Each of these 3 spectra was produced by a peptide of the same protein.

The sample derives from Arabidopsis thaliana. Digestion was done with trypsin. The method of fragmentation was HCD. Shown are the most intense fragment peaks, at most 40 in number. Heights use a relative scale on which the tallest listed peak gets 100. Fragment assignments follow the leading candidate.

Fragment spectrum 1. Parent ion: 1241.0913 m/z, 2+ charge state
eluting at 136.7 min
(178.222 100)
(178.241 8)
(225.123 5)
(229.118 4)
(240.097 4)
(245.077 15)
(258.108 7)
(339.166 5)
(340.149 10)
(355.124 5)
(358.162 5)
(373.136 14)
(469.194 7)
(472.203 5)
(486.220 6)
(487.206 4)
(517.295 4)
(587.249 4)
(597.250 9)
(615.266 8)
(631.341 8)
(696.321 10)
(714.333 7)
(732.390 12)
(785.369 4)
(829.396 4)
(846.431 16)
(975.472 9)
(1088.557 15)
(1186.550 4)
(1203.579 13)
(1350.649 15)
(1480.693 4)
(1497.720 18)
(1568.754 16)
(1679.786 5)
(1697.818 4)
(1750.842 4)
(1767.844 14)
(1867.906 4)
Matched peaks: 517.30 = y4+, 631.34 = y5+ +N, 732.39 = y6+ +T, 846.43 = y7+ +N, 975.47 = y8+ +E, 1088.56 = y9+ +L, 1203.58 = y10+ +D, 1350.65 = y11+ +F, 1497.72 = y12+ +F, 1568.75 = y13+ +A, 1767.84 = y15+ +AQ, 358.16 = b3+ +ELD, 487.21 = b4+ +E, 615.27 = b5+ +Q, 714.33 = b6+ +V, 785.37 = b7+ +A, 829.40 = y7-NH3+, 1186.55 = y10-NH3+, 1480.69 = y12-NH3+, 1679.79 = y14-NH3+, 1750.84 = y15-NH3+, 225.12 = b2-H2O+, 340.15 = b3-H2O+, 469.19 = b4-H2O+, 597.25 = b5-H2O+, 696.32 = b6-H2O+, 229.12 = internal LD, 240.10 = internal EQ-H2O, 245.08 = internal DE, 258.11 = internal EQ, 355.12 = internal DEQ-H2O, 373.14 = internal DEQ, 472.20 = internal DEQV, 486.22 = internal LDEQ
Peptide: ELDEQVAQAFFDLENTNQELK
Conf.: confident
Other contenders: none in contention

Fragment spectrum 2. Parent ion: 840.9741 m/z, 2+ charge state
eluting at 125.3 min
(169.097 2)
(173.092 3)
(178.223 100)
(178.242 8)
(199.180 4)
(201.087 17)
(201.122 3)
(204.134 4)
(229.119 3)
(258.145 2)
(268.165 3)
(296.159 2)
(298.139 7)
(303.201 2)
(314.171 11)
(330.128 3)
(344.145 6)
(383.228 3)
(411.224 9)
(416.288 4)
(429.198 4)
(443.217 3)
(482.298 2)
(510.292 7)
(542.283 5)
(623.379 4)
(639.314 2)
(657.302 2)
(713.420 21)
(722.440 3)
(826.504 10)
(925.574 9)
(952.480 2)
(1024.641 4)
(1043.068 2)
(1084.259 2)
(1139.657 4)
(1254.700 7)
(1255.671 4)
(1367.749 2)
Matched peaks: 204.13 = y2+ +GK, 303.20 = y3+ +V, 416.29 = y4+ +I, 713.42 = y7+ +PAE, 826.50 = y8+ +L, 925.57 = y9+ +V, 1024.64 = y10+ +V, 1139.66 = y11+ +D, 1254.70 = y12+ +D, 201.09 = b2+ +EA, 314.17 = b3+ +I, 542.28 = b5+ +LD, 657.30 = b6+ +D, 296.16 = b3-H2O+, 173.09 = a2+, 298.14 = internal PAE, 330.13 = internal DDV, 344.15 = internal LDD, 411.22 = internal LPAE, 429.20 = internal DDVV, 443.22 = internal LDDV, 510.29 = internal PAEIV
Peptide: EAILDDVVLPAEIVGK
Conf.: confident
Other contenders: none in contention

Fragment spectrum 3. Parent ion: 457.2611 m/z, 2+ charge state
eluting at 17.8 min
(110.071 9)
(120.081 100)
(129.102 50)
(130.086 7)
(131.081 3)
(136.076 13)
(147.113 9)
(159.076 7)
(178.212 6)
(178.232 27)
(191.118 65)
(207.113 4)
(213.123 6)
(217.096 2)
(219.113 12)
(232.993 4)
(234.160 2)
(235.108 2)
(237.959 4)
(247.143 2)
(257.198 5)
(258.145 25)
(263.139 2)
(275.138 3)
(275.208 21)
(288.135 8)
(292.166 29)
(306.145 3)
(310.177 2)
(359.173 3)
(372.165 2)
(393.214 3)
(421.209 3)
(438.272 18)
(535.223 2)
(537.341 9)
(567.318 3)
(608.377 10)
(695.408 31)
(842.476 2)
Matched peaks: 147.11 = y1+ +K, 275.21 = y2+ +K, 438.27 = y3+ +Y, 537.34 = y4+ +V, 608.38 = y5+ +A, 695.41 = y6+ +S, 842.48 = y7+ +F, 219.11 = b2+ +AF, 306.15 = b3+ +S, 129.10 = y1-H2O+, 130.09 = y1-NH3+, 257.20 = y2-H2O+, 288.14 = b3-H2O+, 359.17 = b4-H2O+, 191.12 = a2+, 131.08 = internal SA-CO, 159.08 = internal SA, 207.11 = internal FS-CO, 217.10 = internal FS-H2O, 235.11 = internal FS, 258.15 = internal SAV, 263.14 = internal VY, 292.17 = internal YK, 421.21 = internal SAVY, 120.08 = immonium F, 136.08 = immonium Y
Peptide: AFSAVYKK
Conf.: confident
Other contenders: none in contention

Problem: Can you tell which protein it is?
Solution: Small ribosomal subunit protein eS7z (RPS7A, Q9C514).

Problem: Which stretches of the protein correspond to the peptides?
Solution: ELDEQVAQAFFDLENTNQELK (18-38), EAILDDVVLPAEIVGK (124-139), AFSAVYKK (169-176).

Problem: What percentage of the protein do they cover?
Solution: Coverage by residue: 45 of 191 (24%).